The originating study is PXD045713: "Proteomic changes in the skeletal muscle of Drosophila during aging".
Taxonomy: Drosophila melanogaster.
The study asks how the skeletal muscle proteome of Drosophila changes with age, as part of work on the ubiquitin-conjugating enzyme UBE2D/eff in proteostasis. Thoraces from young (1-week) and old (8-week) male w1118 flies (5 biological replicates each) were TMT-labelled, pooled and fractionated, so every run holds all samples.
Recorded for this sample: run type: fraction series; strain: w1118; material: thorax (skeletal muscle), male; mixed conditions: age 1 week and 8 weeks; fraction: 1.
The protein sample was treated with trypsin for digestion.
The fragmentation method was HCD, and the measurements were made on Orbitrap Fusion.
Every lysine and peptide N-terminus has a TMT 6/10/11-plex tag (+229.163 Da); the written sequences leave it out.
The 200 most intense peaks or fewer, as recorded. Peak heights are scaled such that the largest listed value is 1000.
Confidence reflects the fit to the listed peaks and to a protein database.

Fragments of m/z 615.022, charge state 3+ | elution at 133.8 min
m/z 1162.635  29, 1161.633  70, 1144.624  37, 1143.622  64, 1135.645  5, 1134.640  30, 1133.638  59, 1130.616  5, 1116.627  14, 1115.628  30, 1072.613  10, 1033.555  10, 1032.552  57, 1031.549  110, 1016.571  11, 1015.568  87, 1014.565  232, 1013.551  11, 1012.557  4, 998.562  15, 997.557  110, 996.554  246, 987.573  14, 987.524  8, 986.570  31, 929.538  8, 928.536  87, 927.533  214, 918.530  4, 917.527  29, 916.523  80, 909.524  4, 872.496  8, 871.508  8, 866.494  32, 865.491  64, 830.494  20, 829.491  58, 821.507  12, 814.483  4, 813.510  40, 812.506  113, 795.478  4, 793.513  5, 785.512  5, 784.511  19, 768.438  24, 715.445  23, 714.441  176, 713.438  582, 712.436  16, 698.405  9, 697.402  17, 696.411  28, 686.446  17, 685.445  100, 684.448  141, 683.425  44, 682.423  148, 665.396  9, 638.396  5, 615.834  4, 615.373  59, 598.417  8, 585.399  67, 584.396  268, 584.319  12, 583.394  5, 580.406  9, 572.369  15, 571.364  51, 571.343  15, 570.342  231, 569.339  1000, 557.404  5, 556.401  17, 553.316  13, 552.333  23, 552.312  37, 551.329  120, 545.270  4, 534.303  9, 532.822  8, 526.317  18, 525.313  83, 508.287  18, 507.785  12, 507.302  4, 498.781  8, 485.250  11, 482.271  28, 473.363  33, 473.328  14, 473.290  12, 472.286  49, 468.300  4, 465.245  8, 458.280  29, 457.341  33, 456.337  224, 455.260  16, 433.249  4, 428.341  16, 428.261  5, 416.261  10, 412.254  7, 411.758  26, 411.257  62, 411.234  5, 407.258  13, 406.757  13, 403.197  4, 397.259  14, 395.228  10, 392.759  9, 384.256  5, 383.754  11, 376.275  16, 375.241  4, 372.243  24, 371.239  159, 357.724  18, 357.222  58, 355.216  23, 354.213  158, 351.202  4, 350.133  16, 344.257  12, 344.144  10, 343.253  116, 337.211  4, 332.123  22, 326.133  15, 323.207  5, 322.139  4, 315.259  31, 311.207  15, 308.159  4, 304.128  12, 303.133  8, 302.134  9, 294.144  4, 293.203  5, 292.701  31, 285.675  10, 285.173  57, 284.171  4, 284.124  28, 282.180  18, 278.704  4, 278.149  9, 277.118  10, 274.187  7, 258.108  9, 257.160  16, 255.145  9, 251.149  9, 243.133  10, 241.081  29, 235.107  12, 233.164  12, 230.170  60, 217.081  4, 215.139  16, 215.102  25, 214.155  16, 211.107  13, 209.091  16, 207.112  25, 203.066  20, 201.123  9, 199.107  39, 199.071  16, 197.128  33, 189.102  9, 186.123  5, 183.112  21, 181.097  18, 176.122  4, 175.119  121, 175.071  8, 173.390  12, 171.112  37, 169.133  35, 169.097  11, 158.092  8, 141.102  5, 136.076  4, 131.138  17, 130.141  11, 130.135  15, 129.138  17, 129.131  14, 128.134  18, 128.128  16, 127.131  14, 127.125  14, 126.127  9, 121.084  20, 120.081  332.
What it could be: {"LLQEVDSFIPTPVR": "99%"}
Modifications: only the fixed ones | Formula: C82[13C]4H140N19[15N]O24 | Calculated monoisotopic mass: 1842.0454 Da | Precursor neutral mass: 1842.044 Da | Residues whose order the peaks leave open: none
Peak assignments: 569.339 -> y5, 713.438 -> b4, 120.081 -> immonium F, 584.396 -> b3, 996.554 -> b7-H2O, 1014.565 -> b7, 570.342 -> y5 isotope, 456.337 -> b2, 927.533 -> b6, 714.441 -> b4 isotope, 371.239 -> y3, 354.213 -> y3-NH3, 682.423 -> y6, 175.119 -> y1, 551.329 -> y5-H2O, 343.253 -> b1, 812.506 -> b5, 997.557 -> b7-H2O isotope, 1031.549 -> y9, 685.445 -> a4, 1015.568 -> b7 isotope, 928.536 -> b6 isotope, 916.523 -> y8, 1161.633 -> b8, 585.399 -> b3 isotope, 1143.622 -> b8-H2O, 230.170 -> intact tag, 1133.638 -> a8, 829.491 -> y7, 1032.552 -> y9 isotope, 285.173 -> y5^2, 472.286 -> y4, 683.425 -> y6 isotope, 813.510 -> b5 isotope, 199.107 -> PT internal, 552.312 -> y5-NH3, 1144.624 -> b8-H2O isotope, 171.112 -> PT-CO internal, 169.133 -> PV-CO internal, 197.128 -> PV internal, 457.341 -> b2 isotope, 986.570 -> a7, 315.259 -> a1, 1134.640 -> a8 isotope, 917.527 -> y8 isotope, 1162.635 -> b8 isotope, 696.411 -> b4-NH3, 284.124 -> VDS-H2O internal, 215.102 -> VD internal, 207.112 -> SF-CO internal, 372.243 -> y3 isotope, 355.216 -> y3-NH3 isotope, 552.333 -> y5-H2O isotope, 715.445 -> b4 2nd isotope, 332.123 -> DSF-H2O internal, 121.084 -> immonium F isotope, 830.494 -> y7 isotope, 203.066 -> DS internal, 784.511 -> a5, 181.097 -> PT-H2O internal, 128.134 -> reporter ion, 686.446 -> a4 isotope, 131.138 -> reporter ion, 129.138 -> reporter ion, 556.401 -> a3, 350.133 -> DSF internal, 128.128 -> reporter ion, 428.341 -> a2, 455.260 -> y4-NH3, 257.160 -> y2-NH3, 998.562 -> b7-H2O 2nd isotope, 571.343 -> y5 2nd isotope, 130.135 -> reporter ion, 326.133 -> EVD-H2O internal, 129.131 -> reporter ion, 987.573 -> a7 isotope, 127.125 -> reporter ion, 127.131 -> reporter ion, 553.316 -> y5-NH3 isotope, 344.257 -> b1 isotope, 235.107 -> SF internal, 473.290 -> y4 isotope, 130.141 -> reporter ion, 1016.571 -> b7 2nd isotope, 1033.555 -> y9 2nd isotope, 285.675 -> y5^2 isotope, 344.144 -> EVD internal, 395.228 -> PTPV internal, 302.134 -> VDS internal, 665.396 -> y6-NH3, 258.108 -> QE internal, 126.127 -> reporter ion, 929.538 -> b6 2nd isotope, 175.071 -> DS-CO internal, 158.092 -> y1-NH3, 274.187 -> y2, 785.512 -> a5 isotope, 557.404 -> a3 isotope, 186.123 -> y3^2, 1135.645 -> a8 2nd isotope, 1130.616 -> y10, 909.524 -> b6-H2O, 795.478 -> b5-NH3, 176.122 -> y1 isotope, 918.530 -> y8 2nd isotope